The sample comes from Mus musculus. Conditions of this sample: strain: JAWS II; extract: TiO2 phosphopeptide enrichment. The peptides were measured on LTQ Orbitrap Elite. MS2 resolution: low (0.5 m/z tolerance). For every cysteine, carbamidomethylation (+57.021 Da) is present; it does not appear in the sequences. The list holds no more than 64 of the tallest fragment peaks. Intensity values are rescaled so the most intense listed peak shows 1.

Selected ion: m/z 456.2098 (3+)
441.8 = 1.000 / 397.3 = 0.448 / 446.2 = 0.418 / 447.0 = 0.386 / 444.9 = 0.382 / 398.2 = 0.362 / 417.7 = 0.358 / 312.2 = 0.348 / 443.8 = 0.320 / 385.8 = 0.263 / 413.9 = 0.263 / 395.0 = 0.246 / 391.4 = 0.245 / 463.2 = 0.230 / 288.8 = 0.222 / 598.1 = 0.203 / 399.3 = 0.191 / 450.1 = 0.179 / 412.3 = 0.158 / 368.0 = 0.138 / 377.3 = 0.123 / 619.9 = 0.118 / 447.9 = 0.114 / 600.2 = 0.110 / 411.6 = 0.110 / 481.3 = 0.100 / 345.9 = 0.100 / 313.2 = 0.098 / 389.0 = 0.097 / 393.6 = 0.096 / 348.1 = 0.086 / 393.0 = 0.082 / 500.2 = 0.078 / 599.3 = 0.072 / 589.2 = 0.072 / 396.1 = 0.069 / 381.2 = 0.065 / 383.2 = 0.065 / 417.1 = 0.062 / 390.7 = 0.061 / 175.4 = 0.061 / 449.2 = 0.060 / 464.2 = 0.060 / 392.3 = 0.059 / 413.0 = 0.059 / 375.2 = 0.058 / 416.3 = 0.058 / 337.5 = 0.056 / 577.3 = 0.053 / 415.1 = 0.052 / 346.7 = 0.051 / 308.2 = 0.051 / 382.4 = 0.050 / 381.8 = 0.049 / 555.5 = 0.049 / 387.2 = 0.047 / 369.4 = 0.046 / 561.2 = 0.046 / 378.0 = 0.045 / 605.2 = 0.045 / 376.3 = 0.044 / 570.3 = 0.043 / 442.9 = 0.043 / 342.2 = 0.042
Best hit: ASSS(ph)AVFHVPER
Estimated probability: 50%
Other contenders: AS(ph)SSAVFHVPER - 25%; ASS(ph)SAVFHVPER - 25%
Same sequence; the site is what is uncertain.
Neutral mass: 1365.608 Da
Explained peaks, taking the likeliest candidate: 395.0: b_4-H2O; 393.0: y_6++; 500.2: y_4; 396.1: b_4-H2O M+1; 413.0: b_4